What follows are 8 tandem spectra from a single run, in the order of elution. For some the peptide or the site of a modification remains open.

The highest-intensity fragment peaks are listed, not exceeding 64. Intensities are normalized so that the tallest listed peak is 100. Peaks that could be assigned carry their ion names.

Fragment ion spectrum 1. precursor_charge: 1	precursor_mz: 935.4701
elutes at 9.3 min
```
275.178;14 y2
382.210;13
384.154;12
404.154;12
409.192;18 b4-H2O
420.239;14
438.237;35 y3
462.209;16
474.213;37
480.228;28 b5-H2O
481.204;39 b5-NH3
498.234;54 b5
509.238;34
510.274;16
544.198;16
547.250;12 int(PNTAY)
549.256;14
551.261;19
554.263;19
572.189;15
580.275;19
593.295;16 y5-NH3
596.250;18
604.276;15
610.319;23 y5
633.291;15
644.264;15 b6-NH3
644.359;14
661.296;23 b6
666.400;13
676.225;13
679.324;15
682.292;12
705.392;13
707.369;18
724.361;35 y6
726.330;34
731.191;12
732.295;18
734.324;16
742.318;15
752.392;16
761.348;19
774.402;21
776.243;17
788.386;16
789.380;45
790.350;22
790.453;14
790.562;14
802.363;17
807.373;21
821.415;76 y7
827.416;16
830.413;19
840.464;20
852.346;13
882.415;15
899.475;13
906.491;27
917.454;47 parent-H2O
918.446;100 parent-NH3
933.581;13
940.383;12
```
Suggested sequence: NPNTAYQK, 0.95
PTMs: none | Explained intensity: 38% | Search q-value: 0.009

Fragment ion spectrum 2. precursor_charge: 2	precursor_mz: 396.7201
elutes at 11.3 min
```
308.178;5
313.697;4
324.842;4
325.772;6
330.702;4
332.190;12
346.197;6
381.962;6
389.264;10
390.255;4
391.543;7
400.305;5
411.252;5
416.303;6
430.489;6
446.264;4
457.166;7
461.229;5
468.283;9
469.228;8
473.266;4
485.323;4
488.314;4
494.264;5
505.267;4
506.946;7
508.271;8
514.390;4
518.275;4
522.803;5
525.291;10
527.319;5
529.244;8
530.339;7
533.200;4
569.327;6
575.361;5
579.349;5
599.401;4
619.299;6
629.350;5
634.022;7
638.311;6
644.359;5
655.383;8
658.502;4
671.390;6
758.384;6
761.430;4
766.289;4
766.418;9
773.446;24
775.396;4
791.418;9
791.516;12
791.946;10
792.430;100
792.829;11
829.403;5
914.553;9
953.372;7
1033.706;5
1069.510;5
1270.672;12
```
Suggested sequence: unassigned

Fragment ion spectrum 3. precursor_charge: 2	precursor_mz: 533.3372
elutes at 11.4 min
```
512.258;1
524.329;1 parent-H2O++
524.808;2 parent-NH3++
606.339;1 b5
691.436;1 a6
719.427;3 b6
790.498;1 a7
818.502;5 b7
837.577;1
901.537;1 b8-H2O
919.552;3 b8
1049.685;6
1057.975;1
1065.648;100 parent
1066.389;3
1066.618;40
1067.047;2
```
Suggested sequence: LARHQLVTK, 0.90
PTMs: none | Explained intensity: 68% | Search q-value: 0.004 | Protein: StAR-related lipid transfer protein 13 (STARD13, Q9Y3M8) | Organism: Homo sapiens

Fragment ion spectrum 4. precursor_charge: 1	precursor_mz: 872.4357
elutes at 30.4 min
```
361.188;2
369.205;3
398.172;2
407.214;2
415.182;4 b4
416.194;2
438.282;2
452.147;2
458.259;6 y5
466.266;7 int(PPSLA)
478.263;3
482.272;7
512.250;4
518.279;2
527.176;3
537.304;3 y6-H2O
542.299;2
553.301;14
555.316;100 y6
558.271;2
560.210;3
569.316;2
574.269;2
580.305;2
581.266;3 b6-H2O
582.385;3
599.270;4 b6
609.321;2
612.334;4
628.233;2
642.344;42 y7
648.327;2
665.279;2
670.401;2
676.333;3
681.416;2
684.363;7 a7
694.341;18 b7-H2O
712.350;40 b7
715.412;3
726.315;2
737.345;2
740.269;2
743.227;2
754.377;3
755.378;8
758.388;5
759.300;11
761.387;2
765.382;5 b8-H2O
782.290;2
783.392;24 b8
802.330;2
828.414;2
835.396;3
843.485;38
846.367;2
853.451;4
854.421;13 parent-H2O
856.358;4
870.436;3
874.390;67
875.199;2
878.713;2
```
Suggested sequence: TESPPSLAA, 0.95
PTMs: none | Explained intensity: 52% | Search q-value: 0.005 | Protein: Exonuclease mut-7 homolog (EXD3, Q8N9H8) | Organism: Homo sapiens

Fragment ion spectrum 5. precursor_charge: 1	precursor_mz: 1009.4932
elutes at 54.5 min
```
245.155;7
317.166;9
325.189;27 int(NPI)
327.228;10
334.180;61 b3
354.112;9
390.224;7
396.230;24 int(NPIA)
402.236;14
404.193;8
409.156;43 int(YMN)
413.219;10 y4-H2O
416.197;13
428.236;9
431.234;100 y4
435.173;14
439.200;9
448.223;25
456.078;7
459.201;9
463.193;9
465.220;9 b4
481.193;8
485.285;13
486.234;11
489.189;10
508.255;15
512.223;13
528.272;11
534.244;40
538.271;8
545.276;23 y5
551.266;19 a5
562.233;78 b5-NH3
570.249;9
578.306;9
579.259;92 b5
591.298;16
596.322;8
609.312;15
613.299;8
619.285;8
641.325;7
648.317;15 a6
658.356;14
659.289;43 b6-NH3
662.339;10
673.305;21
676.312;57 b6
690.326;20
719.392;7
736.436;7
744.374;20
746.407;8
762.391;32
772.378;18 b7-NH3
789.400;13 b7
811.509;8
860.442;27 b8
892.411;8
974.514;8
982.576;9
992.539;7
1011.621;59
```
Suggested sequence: VAYMNPIAM, 0.95
PTMs: none | Explained intensity: 52% | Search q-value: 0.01

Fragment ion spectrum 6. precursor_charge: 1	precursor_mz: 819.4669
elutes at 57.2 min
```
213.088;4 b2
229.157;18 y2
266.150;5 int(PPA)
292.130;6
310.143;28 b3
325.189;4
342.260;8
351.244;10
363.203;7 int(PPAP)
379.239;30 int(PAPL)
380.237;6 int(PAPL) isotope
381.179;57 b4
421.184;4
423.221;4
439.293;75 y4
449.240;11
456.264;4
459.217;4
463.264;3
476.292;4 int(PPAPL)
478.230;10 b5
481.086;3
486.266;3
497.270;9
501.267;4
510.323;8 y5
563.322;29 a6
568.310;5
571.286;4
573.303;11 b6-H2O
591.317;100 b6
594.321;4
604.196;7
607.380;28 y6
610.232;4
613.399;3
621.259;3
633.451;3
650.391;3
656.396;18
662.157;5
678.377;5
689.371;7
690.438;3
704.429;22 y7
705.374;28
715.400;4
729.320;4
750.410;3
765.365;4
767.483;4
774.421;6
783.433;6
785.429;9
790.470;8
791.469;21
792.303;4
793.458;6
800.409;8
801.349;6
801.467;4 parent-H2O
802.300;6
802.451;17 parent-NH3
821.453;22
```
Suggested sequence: DPPAPLPL, 0.95
PTMs: none | Explained intensity: 60% | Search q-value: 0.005 | Protein: Palmitoyl-protein thioesterase 1 (PPT1, P50897) | Organism: Homo sapiens

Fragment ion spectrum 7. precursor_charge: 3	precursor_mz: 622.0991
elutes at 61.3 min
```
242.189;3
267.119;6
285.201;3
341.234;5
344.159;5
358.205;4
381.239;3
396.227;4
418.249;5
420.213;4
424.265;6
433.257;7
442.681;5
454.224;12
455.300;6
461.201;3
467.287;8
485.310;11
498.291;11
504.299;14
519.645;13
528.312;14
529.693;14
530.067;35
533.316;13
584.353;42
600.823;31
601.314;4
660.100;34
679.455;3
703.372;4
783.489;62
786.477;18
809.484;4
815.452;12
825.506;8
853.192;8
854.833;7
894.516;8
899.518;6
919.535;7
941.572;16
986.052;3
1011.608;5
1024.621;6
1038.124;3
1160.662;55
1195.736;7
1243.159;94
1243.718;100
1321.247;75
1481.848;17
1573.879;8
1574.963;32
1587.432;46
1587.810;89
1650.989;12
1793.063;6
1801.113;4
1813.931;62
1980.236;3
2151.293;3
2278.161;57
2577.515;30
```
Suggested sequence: unknown

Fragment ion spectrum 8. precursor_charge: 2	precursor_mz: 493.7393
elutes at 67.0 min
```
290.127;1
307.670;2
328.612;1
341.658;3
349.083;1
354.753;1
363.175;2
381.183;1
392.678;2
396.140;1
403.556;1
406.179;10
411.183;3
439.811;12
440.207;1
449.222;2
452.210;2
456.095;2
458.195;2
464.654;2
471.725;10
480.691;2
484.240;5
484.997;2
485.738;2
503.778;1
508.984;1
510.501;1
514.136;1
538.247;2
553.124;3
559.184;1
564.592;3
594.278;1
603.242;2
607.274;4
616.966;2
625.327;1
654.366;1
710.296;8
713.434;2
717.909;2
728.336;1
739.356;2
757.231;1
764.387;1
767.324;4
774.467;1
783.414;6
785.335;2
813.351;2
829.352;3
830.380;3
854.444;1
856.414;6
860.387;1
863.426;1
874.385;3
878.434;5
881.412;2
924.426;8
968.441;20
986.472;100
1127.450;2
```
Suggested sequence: none found

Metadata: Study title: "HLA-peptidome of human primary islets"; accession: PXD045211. Source organism: Homo sapiens. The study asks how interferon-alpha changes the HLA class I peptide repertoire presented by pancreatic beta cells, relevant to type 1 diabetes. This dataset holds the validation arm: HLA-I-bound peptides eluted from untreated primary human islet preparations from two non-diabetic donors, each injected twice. Islets lysed by bead beating in IGEPAL buffer; HLA-I complexes immunoprecipitated with W6/32 beads, peptides acid-eluted, 5 kDa filtered, C18 cleaned; nanoElute Aurora C18 60 min gradient on timsTOF SCP, DDA-PASEF. Recorded for this sample: material: pancreatic islets; clinical group: non-diabetic donor; treatment: none (untreated); extract: HLA class I-bound peptides (W6/32 immunoprecipitation). The analysis was done without digesting the sample with a protease. The instrument was timsTOF SCP.